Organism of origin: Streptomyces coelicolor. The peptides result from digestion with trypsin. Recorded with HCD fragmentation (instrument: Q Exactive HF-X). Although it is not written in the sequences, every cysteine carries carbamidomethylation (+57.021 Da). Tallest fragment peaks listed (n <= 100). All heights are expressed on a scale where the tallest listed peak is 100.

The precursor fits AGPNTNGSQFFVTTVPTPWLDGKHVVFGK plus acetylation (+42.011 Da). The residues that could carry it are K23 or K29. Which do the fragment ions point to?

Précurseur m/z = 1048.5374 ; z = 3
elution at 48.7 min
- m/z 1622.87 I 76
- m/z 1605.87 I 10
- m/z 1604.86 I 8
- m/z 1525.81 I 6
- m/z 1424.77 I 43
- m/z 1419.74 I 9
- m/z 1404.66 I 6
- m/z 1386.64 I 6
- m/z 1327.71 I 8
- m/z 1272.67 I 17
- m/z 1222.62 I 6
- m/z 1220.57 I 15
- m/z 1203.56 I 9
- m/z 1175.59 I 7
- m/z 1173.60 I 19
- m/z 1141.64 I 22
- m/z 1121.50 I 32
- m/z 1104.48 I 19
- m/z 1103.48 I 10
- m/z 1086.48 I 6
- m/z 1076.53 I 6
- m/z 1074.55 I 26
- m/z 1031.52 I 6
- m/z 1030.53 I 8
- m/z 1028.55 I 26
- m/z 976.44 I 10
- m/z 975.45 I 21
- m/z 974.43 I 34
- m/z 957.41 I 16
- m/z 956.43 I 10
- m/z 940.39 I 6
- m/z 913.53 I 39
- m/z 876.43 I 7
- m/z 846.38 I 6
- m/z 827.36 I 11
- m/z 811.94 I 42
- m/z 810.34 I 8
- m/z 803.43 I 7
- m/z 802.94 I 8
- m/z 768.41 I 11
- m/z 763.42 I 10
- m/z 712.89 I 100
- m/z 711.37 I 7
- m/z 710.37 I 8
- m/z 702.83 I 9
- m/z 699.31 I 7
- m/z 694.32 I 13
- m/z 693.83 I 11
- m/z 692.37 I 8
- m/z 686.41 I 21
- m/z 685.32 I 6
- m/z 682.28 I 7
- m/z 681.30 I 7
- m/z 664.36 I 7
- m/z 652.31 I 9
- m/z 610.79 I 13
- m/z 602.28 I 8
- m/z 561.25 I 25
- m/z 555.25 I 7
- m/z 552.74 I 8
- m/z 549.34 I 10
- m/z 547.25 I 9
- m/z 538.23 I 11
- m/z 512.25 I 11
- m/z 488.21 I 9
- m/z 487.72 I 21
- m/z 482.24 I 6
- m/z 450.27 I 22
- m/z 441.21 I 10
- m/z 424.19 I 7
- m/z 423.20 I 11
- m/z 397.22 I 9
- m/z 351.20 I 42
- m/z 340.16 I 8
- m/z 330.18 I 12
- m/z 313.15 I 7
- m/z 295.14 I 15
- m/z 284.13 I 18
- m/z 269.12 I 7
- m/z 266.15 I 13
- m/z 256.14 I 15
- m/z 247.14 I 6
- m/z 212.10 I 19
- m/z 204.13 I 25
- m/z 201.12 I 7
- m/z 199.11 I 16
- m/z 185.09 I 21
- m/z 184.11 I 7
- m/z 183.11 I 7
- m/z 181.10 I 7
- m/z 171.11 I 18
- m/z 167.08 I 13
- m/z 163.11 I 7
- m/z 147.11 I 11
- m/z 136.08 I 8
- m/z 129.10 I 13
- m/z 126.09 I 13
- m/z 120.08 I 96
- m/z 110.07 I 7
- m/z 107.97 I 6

y2 at 204.13, y3 at 351.20 and y4 at 450.27 can be matched with the modification on K23, but not with it on K29. Answer: K23 (AGPNTNGSQFFVTTVPTPWLDGK[Acetyl]HVVFGK).

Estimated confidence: 0.99
Peaks accounted for:
m/z 147.11: y1
m/z 204.13: y2
m/z 351.20: y3
m/z 450.27: y4
m/z 549.34: y5
m/z 686.41: y6
m/z 913.53: y8
m/z 1028.55: y9
m/z 1141.64: y10
m/z 1327.71: y11
m/z 664.36: y11++
m/z 1424.77: y12
m/z 712.89: y12++
m/z 1525.81: y13
m/z 763.42: y13++
m/z 1622.87: y14
m/z 811.94: y14++
m/z 340.16: b4
m/z 441.21: b5
m/z 555.25: b6
m/z 699.31: b8
m/z 827.36: b9
m/z 974.43: b10
m/z 1121.50: b11
m/z 1220.57: b12
m/z 129.10: y1-H2O
m/z 1604.86: y14-H2O
m/z 802.94: y14-H2O++
m/z 803.43: y14-NH3++
m/z 423.20: b5-H2O
m/z 424.19: b5-NH3
m/z 538.23: b6-NH3
m/z 681.30: b8-H2O
m/z 682.28: b8-NH3
m/z 810.34: b9-NH3
m/z 956.43: b10-H2O
m/z 957.41: b10-NH3
m/z 1103.48: b11-H2O
m/z 1104.48: b11-NH3
m/z 1203.56: b12-NH3
m/z 1404.66: b14-H2O
m/z 171.11: internal-PT-CO
m/z 181.10: internal-PT-H2O
m/z 183.11: internal-VT-H2O
m/z 184.11: internal-PN-CO
m/z 199.11: internal-PT
m/z 201.12: internal-VT
m/z 212.10: internal-PN
m/z 247.14: internal-FV
m/z 269.12: internal-GPN
m/z 295.14: internal-PNT-H2O
m/z 313.15: internal-PNT
m/z 397.22: internal-PWL
m/z 512.25: internal-PWLD
m/z 110.07: immonium H
m/z 120.08: immonium F
m/z 126.09: immonium K(ac)-NH3
m/z 1605.87: y14-H2O 13C